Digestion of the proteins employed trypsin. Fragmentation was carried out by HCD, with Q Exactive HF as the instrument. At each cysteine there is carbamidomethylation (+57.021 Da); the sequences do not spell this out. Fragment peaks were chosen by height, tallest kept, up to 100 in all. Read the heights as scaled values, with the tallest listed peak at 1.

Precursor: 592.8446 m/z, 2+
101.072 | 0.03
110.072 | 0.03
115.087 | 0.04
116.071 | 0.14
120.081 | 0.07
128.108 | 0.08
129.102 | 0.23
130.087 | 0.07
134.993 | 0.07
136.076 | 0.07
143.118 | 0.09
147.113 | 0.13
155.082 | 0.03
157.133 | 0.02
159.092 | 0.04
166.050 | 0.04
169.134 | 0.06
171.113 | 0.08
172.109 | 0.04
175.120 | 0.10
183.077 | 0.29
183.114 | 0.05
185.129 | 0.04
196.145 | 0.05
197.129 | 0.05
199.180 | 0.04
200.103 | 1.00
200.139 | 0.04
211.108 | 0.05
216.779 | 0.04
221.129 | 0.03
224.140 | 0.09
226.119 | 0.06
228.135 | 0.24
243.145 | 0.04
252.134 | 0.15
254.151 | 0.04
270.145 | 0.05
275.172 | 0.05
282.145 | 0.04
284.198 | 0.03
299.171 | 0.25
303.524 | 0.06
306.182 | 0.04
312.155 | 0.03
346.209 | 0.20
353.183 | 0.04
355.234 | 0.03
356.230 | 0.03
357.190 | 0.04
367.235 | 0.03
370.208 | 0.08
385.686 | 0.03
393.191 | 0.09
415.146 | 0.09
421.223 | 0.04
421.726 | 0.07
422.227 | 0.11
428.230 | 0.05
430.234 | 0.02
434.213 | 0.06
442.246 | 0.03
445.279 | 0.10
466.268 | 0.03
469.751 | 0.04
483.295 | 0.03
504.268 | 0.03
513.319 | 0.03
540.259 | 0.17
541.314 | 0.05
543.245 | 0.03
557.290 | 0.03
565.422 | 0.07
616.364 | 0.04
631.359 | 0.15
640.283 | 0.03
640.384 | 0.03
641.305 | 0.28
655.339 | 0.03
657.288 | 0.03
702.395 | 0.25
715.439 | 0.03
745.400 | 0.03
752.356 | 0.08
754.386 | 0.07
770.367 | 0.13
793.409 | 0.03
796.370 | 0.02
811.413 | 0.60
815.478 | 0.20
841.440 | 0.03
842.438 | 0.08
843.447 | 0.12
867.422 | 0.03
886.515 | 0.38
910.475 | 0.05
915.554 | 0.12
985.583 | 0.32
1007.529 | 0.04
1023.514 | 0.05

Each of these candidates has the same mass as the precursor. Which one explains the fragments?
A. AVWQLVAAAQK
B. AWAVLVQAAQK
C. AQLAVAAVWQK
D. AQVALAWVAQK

D, peptide AQVALAWVAQK.

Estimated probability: 99%
Ions assigned: immonium Q (101.072), y1-H2O (129.102), y1-NH3 (130.087), internal-VA-CO (143.118), y1 (147.113), internal-AL-CO (157.133), immonium W (159.092), internal-VA (171.113), a2 (172.109), b2-NH3 (183.077), internal-AL (185.129), b2 (200.103), y2 (275.172), b3-NH3 (282.145), internal-VAL (284.198), b3 (299.171), y3 (346.209), b4-NH3 (353.183), internal-VALA (355.234), internal-AWV (357.190), b4 (370.208), internal-AWVA (428.230), internal-ALAW (442.246), y4 (445.279), b5-NH3 (466.268), b5 (483.295), y5 (631.359), y6 (702.395), y7 (815.478), y8 (886.515), y9 (985.583)
Probably co-isolated: INKPSDDPVGLTFSMR (3+, m/z 592.97): y1 (175.120), b2 (228.135), b3 (356.230), y3 (393.191), y4 (540.259), y5 (641.305), b6 (655.339), b7 (770.367), y7 (811.413), b8 (867.422), y9 (1007.529), b10 (1023.514)